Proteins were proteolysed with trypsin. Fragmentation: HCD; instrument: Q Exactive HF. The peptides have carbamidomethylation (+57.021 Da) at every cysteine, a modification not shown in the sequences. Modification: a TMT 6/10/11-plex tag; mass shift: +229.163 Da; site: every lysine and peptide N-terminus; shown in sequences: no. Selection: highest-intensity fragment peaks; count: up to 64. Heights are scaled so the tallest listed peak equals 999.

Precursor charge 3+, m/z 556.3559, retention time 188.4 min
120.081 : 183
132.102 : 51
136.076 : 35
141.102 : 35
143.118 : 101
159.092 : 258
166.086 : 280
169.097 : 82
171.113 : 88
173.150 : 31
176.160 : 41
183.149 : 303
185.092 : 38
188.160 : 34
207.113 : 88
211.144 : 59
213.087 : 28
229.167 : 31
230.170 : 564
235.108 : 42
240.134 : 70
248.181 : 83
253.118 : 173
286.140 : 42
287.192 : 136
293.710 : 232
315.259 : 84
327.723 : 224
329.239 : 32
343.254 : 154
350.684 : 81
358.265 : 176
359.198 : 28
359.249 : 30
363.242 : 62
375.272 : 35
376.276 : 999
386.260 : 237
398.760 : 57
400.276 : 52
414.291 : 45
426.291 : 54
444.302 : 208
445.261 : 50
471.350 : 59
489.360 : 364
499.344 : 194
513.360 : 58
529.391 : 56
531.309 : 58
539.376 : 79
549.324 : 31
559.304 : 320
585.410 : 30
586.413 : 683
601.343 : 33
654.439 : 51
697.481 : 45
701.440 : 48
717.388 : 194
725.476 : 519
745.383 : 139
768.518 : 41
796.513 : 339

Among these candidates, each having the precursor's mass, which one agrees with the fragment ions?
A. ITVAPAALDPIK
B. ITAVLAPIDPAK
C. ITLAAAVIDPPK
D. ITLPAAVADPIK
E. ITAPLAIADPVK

Select D (ITLPAAVADPIK). b and y ions matched to peaks: 7 for A, 3 for B, 3 for C, 10 for D and 5 for E.

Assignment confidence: 0.99
Annotated peaks:
mz,ion
376.276,y1
586.413,y3
230.170,tag ion
725.476,b5
489.360,y2
796.513,b6
183.149,int. LP-CO
293.710,y3++
444.302,b2
358.265,y1-H2O
343.254,b1
143.118,int. AV-CO
171.113,int. AV
315.259,a1
169.097,int. PA
539.376,b3-H2O
240.134,int. PAA
211.144,int. LP
471.350,y2-H2O
529.391,a3
426.291,b2-H2O
654.439,b4
701.440,y4
697.481,a5
286.140,int. VAD
768.518,a6
185.092,int. DP-CO
141.102,int. PA-CO
359.249,y1-NH3
213.087,int. DP